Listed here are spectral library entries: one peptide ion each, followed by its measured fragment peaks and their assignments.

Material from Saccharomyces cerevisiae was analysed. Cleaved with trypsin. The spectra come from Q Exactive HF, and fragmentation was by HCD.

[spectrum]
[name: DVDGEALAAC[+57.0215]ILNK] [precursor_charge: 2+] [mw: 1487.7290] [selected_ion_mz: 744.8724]
101.071 = 6%
102.055 = 8% = imm(E)
110.072 = 8%
120.081 = 23%
129.103 = 23% = y1-H2O
130.087 = 6% = y1-NH3
136.076 = 13%
147.113 = 16% = y1
159.092 = 7%
169.134 = 8%
173.056 = 8% = int(DG)
173.129 = 8%
183.149 = 7%
185.129 = 5% = int(AL)
187.073 = 9% = int(GE)
187.108 = 100% = a2
187.145 = 5%
197.129 = 11%
201.088 = 6% = int(EA)
201.123 = 10%
207.113 = 7%
211.145 = 5%
215.103 = 36% = b2
226.119 = 6%
228.135 = 7% = int(LN)
229.118 = 5%
232.076 = 7% = int(AC[+57.0215])
235.108 = 9%
242.150 = 9%
243.132 = 9%
244.130 = 6% = y2-NH3
246.127 = 7%
254.150 = 6%
258.109 = 12% = int(GEA)
261.156 = 27% = y2
284.090 = 6%
300.120 = 6%
300.156 = 6%
303.111 = 12% = int(AAC[+57.0215])
316.166 = 7%
325.188 = 9%
330.130 = 11% = b3
345.160 = 9% = int(AC[+57.0215]I)
355.121 = 5%
373.134 = 15% = int(DGEA)
374.240 = 21% = y3
387.151 = 7% = b4
416.196 = 13% = int(LAAC[+57.0215])
417.126 = 6%
458.243 = 5% = int(AC[+57.0215]IL)
486.216 = 5%
487.234 = 5%
487.325 = 9% = y4
516.207 = 5%
529.283 = 8%
587.231 = 8% = b6
647.356 = 12% = y5
718.392 = 19% = y6
789.431 = 32% = y7
902.521 = 14% = y8
973.553 = 16% = y9
1068.654 = 9%
1155.679 = 5%
1274.644 = 6% = y12
Posterior probability: 99%

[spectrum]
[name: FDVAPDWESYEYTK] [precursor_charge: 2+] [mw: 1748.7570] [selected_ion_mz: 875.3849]
101.071 = 5%
110.072 = 6%
120.081 = 52% = imm(F)
129.103 = 13% = y1-H2O
130.087 = 7% = y1-NH3
136.076 = 11% = imm(Y)
141.102 = 4% = int(AP-CO)
143.118 = 6% = int(VA-CO)
147.113 = 15% = y1
159.092 = 12% = imm(W)
169.097 = 5% = int(AP)
171.113 = 6% = int(VA)
185.092 = 8% = int(PD-CO)
187.108 = 5% = int(DV-CO)
197.128 = 3%
201.124 = 11%
213.087 = 27% = int(PD)
215.103 = 9% = int(DV)
217.102 = 6%
229.118 = 5%
230.114 = 4%
235.108 = 19% = a2
241.082 = 5%
245.076 = 6%
248.161 = 11% = y2
258.144 = 5%
263.103 = 100% = b2
286.140 = 10% = int(DVA)
289.118 = 4%
293.113 = 4% = int(YE)
298.104 = 4%
316.119 = 7%
316.166 = 4%
326.171 = 6%
334.139 = 7%
334.177 = 10% = a3
339.165 = 3%
362.171 = 67% = b3
380.146 = 4% = int(ESY)
383.195 = 4% = int(DVAP)
388.188 = 3%
399.165 = 11% = int(PDW)
405.214 = 4% = a4
411.228 = 12% = y3
433.209 = 6% = b4
460.241 = 19%
522.255 = 4% = y4-H2O
528.209 = 17% = int(PDWE)
540.264 = 11% = y4
597.224 = 4%
615.239 = 7% = int(PDWES)
659.285 = 17% = y10²⁺
703.331 = 9% = y5
760.290 = 5%
790.362 = 19% = y6
886.486 = 4%
907.347 = 9%
919.406 = 11% = y7
952.481 = 4%
1105.485 = 19% = y8
1220.513 = 11% = y9
1299.543 = 4% = y10-H2O
1317.565 = 42% = y10
1388.604 = 7% = y11
Posterior probability: 99%

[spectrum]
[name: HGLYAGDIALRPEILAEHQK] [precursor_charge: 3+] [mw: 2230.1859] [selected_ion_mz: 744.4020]
110.072 = 100% = imm(H)
120.081 = 8%
129.103 = 21% = y1-H2O
130.086 = 10% = y1-NH3
136.076 = 17% = imm(Y)
147.113 = 18% = y1
159.092 = 11%
167.094 = 7% = a2
173.129 = 6%
183.149 = 6%
195.088 = 41% = b2
199.107 = 5% = int(PE-CO)
201.124 = 6%
203.103 = 14%
211.144 = 9%
227.103 = 8% = int(PE)
231.098 = 13%
246.181 = 8%
257.161 = 10% = y2-H2O
258.145 = 16% = y2-NH3
266.125 = 6% = int(HQ)
275.171 = 11% = y2
290.161 = 16% = b3-H2O
308.171 = 17% = b3
345.214 = 6%
376.226 = 5%
412.230 = 13% = y3
471.234 = 9% = b4
472.282 = 8%
517.301 = 8%
542.274 = 7% = b5
653.015 = 8%
658.694 = 8%
681.420 = 5%
695.704 = 10%
701.703 = 6%
714.321 = 11% = b7
735.846 = 8%
738.405 = 11% = precursor-H2O³⁺
738.732 = 17% = precursor-NH3³⁺
759.448 = 17% = y13²⁺
787.412 = 23%
810.456 = 8% = b15²⁺
845.472 = 12% = y15²⁺
880.984 = 14% = y16²⁺
883.534 = 7%
884.532 = 14%
888.457 = 5%
910.491 = 29% = b17²⁺
945.482 = 8%
956.487 = 5%
962.521 = 22% = y17²⁺
974.520 = 6%
979.020 = 7% = b18²⁺
998.557 = 7%
999.557 = 14%
1019.061 = 17% = y18²⁺
1039.070 = 5% = y19-NH3²⁺
1047.573 = 39% = y19²⁺
1064.576 = 6% = y9
1112.643 = 6%
1130.532 = 12%
1256.691 = 14%
1819.996 = 6%
Posterior probability: 99%

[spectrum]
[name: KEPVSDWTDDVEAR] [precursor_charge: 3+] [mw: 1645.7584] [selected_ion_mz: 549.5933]
115.087 = 3%
120.081 = 7%
129.066 = 4%
129.102 = 42%
130.065 = 100%
132.081 = 7%
143.082 = 5%
147.113 = 5%
158.093 = 7% = y1-NH3
159.092 = 86% = imm(W)
169.134 = 25% = int(PV-CO)
171.077 = 5%
175.119 = 20% = y1
177.103 = 6%
185.056 = 5% = int(SD-H2O)
185.092 = 9%
187.087 = 10%
187.108 = 7% = int(VS)
189.087 = 5% = int(TD-CO)
191.085 = 4%
197.129 = 16% = int(PV)
203.066 = 5% = int(SD)
213.640 = 4%
215.101 = 4% = int(DV)
217.082 = 8% = int(TD)
222.124 = 4%
229.132 = 6% = y2-NH3
230.077 = 3%
231.061 = 4% = int(DD)
233.166 = 4%
240.134 = 23% = b2-H2O
241.118 = 4% = b2-NH3
246.156 = 44% = y2
258.144 = 14% = b2
280.166 = 4%
284.160 = 8% = int(PVS)
332.109 = 7% = int(TDD)
340.160 = 5%
350.172 = 24%
358.171 = 4% = y3-NH3
375.199 = 35% = y3
381.176 = 5%
399.188 = 36% = int(PVSD)
454.266 = 11% = b4
474.267 = 40% = y4
522.282 = 6%
539.246 = 4%
541.293 = 3% = b5
557.268 = 6%
585.264 = 7% = int(PVSDW)
589.294 = 48% = y5
638.312 = 3% = b6-H2O
656.325 = 27% = b6
686.309 = 7% = y6-H2O
704.321 = 72% = y6
770.484 = 8%
787.365 = 4% = y7-H2O
796.383 = 6%
805.368 = 36% = y7
814.401 = 6%
842.406 = 9% = b7
991.452 = 3% = y8
1046.440 = 5%
1242.553 = 3%
Posterior probability: 99%

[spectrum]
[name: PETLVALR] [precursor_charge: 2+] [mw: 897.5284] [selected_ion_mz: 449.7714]
102.055 = 6% = imm(E)
104.053 = 6%
110.072 = 20%
117.103 = 11%
120.081 = 95%
127.087 = 8%
129.102 = 49%
130.086 = 8%
136.076 = 21%
142.087 = 8%
143.118 = 8%
147.113 = 11%
153.102 = 5%
156.077 = 5%
158.093 = 9% = y1-NH3
169.097 = 5%
173.129 = 12%
175.119 = 44% = y1
185.128 = 6% = int(AL)
185.165 = 9% = int(LV-CO)
187.108 = 67%
187.145 = 7% = int(TL-CO)
197.128 = 7% = int(TL-H2O)
199.108 = 75% = a2
200.140 = 11%
201.105 = 5%
201.124 = 10%
211.108 = 6%
213.160 = 6% = int(LV)
215.103 = 7%
215.139 = 9% = int(TL)
217.098 = 6%
227.103 = 46% = b2
228.134 = 9%
232.141 = 5%
234.123 = 10%
267.150 = 6%
271.178 = 10% = y2-NH3
288.203 = 8% = y2
310.141 = 5% = b3-H2O
314.209 = 6% = int(TLV)
326.137 = 9%
328.151 = 17% = b3
334.157 = 6%
342.214 = 10% = y3-NH3
359.240 = 20% = y3
361.679 = 5%
375.236 = 9%
383.692 = 14%
406.696 = 10%
427.177 = 6%
432.693 = 6%
440.767 = 8% = precursor-H2O²⁺
458.309 = 35% = y4
504.279 = 18%
555.361 = 7%
571.392 = 24% = y5
628.413 = 6%
672.440 = 100% = y6
687.380 = 8%
704.393 = 10%
783.476 = 16% = y7-H2O
801.483 = 66% = y7
932.492 = 12%
Posterior probability: 99%